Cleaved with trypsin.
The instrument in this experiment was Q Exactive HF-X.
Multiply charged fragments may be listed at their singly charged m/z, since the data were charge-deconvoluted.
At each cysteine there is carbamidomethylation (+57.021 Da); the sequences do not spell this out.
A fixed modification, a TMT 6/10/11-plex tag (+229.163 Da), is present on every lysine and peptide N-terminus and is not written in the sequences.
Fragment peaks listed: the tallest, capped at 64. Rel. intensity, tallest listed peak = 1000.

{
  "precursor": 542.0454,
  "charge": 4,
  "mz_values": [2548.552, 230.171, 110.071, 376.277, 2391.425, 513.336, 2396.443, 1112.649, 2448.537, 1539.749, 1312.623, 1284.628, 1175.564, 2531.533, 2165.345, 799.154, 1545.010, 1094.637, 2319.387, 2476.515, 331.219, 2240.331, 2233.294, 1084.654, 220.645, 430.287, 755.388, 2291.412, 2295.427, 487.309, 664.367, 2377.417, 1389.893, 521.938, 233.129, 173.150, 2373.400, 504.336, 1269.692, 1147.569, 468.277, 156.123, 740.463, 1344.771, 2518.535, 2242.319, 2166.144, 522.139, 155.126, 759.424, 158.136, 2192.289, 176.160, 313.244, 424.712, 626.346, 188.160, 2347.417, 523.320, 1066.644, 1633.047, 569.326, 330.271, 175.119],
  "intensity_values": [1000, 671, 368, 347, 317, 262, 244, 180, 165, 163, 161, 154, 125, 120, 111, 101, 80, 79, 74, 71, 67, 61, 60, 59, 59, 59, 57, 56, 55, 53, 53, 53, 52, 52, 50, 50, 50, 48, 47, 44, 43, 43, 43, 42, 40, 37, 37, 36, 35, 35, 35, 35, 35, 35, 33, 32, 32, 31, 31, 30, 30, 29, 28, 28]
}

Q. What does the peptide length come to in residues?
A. The peptide has 12 residues.

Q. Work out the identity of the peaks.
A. whole tag = 230.171, immonium H = 110.071, y1 = 376.277, b6 = 1112.649, b6-H2O = 1094.637, b1 = 331.219, a6 = 1084.654, b5 = 755.388, y2-NH3 = 487.309, y3 = 664.367, y2 = 504.336, b2 = 468.277, b4 = 626.346, b3 = 569.326

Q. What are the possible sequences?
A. THTGEKPYECQK (near certain)